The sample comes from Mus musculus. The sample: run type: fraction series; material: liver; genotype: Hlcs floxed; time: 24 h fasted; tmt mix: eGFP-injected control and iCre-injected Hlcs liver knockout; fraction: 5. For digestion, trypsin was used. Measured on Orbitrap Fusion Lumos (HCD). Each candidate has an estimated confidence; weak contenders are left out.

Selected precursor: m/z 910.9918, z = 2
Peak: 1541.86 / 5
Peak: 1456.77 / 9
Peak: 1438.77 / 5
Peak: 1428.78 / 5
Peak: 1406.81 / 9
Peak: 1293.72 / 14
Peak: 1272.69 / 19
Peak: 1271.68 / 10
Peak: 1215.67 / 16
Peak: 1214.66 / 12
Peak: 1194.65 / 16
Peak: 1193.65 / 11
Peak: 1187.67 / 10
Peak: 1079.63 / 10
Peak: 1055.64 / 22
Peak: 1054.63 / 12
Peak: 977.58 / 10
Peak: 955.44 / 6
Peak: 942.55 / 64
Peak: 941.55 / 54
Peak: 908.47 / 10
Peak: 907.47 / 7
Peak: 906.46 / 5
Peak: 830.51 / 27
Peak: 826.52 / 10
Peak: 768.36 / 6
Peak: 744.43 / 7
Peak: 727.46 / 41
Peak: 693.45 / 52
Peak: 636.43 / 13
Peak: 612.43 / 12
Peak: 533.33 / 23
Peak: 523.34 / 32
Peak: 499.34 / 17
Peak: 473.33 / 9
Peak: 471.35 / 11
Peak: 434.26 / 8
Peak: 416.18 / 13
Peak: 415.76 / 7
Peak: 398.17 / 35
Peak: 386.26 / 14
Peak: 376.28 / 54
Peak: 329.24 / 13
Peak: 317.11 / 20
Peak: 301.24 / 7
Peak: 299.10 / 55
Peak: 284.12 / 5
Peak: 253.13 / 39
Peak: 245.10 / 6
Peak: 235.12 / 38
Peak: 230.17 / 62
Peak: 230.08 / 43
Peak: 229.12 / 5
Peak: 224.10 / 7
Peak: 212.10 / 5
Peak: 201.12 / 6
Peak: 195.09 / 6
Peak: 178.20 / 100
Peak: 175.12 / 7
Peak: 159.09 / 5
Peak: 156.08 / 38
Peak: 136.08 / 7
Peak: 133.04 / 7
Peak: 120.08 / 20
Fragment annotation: imm F = 120.08, b2 = 230.08, whole tag = 230.17, b3-H2O = 299.10, b3 = 317.11, y1 = 376.28, b4-H2O = 398.17, b4 = 416.18, y2 = 523.34, y3 = 636.43, y4 = 693.45, y11-NH3(2+) = 744.43, y5 = 830.51, y6 = 977.58, y8 = 1193.65
Suggested sequence: NDSVIVDTFHGLFK[TMT6plex] (almost certain)
Mods: a TMT 6/10/11-plex tag on K14
Monoisotopic mass: 1819.9671 Da
Share of listed intensity explained: 37%
Cleavages seen: 10 of 13
Observed mass: 1819.969 Da